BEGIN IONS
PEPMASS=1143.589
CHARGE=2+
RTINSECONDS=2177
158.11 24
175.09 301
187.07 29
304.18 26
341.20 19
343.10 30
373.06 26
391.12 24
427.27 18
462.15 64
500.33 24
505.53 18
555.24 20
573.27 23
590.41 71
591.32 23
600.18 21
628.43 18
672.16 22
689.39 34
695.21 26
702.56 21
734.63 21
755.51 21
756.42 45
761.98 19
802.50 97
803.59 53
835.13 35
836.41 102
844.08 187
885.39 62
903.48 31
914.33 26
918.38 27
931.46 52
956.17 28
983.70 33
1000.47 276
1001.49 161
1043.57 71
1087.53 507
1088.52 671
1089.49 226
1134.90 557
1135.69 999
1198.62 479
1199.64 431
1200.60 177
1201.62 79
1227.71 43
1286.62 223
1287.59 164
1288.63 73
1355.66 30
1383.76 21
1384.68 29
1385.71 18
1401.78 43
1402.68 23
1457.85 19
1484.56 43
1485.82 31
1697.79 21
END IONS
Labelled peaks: 158.11 = y1-NH3+, 175.09 = y1+, 187.07 = a2+, 304.18 = y2+, 343.10 = b3+, 373.06 = y3-H2O+, 391.12 = y3+, 462.15 = y4+, 573.27 = y5-NH3+, 590.41 = y5+, 591.32 = y5+ M+1, 600.18 = b5+, 689.39 = y6+, 756.42 = b6+, 802.50 = y7+, 803.59 = y7+ M+1, 844.08 = y14++, 885.39 = b7+, 931.46 = y8+, 1000.47 = b8+, 1001.49 = b8+ M+1, 1134.90 = p-H2O++, 1227.71 = b10+, 1286.62 = y11+, 1287.59 = y11+ M+1, 1355.66 = b11+, 1383.76 = y12-H2O+, 1384.68 = y12-NH3+, 1385.71 = y12-NH3+ M+1, 1401.78 = y12+, 1402.68 = y12+ M+1, 1484.56 = b12+
Proposed peptide: TLQQEREDLNKELVQASER, probability 0.99
PTMs: none
Theoretical neutral mass: 2285.1612 Da
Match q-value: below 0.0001
From protein: Serine/threonine-protein kinase MRCK alpha (CDC42BPA, Q5VT25)
Position in protein: 539-557
Protein's organism: Homo sapiens
Neutral mass: 2285.163 Da
Residues whose order the peaks leave open: T1-Q3, Q4-E5, L9-N10

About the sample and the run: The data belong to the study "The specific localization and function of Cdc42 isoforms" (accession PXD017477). This sample is of Homo sapiens origin. GFP-Trap pull-down from transfected HEK cell lysates, on-bead trypsin/LysC digestion, C18 StageTip desalting; nanoLC C18 50 cm, 100 min gradient, Orbitrap Fusion with HCD and ion-trap MS/MS; Sequest HT/Proteome Discoverer search results (.msf). Sample conditions: strain: HEK; material: cell lysate; extract: GFP-Trap immunoprecipitation, on-bead trypsin/LysC digest; time: 2 days after transfection. Protease: trypsin. Measured on Orbitrap Fusion (HCD). MS2 resolution: low (0.5 m/z tolerance).